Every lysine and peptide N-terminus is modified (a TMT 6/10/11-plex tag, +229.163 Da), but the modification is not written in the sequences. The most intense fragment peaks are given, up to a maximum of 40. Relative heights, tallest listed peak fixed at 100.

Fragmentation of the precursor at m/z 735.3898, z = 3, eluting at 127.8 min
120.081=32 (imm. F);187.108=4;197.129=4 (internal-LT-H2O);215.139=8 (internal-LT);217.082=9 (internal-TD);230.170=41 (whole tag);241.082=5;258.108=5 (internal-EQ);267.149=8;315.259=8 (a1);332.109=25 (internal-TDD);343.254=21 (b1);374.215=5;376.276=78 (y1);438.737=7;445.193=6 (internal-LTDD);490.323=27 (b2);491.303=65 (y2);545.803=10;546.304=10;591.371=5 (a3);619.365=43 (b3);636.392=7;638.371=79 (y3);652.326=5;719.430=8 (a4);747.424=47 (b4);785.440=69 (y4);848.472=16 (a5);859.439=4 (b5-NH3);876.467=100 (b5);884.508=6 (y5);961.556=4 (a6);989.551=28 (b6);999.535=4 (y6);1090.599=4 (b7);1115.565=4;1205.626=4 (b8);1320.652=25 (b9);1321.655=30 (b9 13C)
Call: IFEQELTDDVFFDK (confident, 99%)
Elemental formula: C97[13C]8H156N18[15N]2O31 | Calculated monoisotopic mass: 2203.1454 Da | Precursor mass error: +1.0 ppm | Organism: Drosophila melanogaster

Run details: The sample under study is from Drosophila melanogaster. The sample: run type: fraction series; strain: w1118; material: thorax (skeletal muscle), male; mixed conditions: age 1 week and 8 weeks; fraction: 15. Protein cleavage by trypsin. The fragmentation method was HCD, and the measurements were made on Orbitrap Fusion.